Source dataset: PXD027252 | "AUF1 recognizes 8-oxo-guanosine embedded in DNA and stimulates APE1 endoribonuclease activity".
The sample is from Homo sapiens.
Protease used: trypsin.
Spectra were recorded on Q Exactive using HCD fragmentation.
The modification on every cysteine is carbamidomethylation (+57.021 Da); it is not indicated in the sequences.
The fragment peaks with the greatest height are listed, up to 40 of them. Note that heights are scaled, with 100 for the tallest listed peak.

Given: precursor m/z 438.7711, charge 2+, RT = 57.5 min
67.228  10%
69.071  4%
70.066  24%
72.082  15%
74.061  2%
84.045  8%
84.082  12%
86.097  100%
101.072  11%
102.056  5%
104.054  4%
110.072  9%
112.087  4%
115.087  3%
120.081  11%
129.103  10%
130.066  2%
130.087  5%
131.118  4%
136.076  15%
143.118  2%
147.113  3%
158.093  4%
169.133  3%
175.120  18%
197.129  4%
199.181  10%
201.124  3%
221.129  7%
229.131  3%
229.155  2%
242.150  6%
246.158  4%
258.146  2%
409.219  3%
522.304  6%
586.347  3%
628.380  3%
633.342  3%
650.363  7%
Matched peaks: y1 at 175.12, y2 at 246.16, y3 at 409.22, y4 at 522.30, y5 at 650.36, y1-NH3 at 158.09, y2-NH3 at 229.13, y5-NH3 at 633.34, a2 at 199.18, internal-IQ at 242.15, Imm-Q-NH3 at 84.05, Imm-L/I at 86.10, Imm-Q at 101.07, Imm-R-NH3 at 112.09, Imm-Y at 136.08
Sequence: LIQLYAR
Confidence: moderate
Alternatives: ILQLYAR, very weak
Precursor neutral mass: 875.528 Da